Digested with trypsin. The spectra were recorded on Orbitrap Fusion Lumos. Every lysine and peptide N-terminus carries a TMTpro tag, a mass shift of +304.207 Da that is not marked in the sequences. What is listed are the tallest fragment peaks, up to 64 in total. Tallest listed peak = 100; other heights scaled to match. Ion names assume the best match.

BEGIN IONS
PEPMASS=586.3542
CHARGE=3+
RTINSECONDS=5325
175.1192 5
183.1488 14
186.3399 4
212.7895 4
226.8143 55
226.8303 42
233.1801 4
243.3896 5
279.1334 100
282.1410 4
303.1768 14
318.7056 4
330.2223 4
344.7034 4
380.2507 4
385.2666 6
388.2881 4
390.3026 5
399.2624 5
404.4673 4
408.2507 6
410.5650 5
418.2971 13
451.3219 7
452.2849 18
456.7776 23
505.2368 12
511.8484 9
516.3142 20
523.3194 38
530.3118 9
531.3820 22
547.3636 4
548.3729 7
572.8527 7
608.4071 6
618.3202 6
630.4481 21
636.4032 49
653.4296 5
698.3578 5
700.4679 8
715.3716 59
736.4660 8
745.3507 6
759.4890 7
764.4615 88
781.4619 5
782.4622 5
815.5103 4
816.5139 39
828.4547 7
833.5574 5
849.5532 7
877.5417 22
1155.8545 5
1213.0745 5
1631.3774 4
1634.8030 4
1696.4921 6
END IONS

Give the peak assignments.
715.37: y7 | 816.51: b5 | 531.38: b2 | 630.45: b3 | 303.18: y3 | 418.30: b1 | 505.24: y5 | 759.49: b4 | 828.45: y8 | 618.32: y6 | 390.30: a1 | 175.12: y1

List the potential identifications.
LIVEGLLPISDGAR
Chance of being right: 99%

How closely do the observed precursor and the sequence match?
The calculated m/z comes out at 586.3546, for an error of -0.7 ppm.

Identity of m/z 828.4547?
The peak at m/z 828.4547 is the ion y8, which here means the last 8 residues (LPISDGAR), charge 1+.

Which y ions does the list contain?
y1, y3, y5, y6, y7 and y8.

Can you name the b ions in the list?
b1, b2, b3, b4 and b5.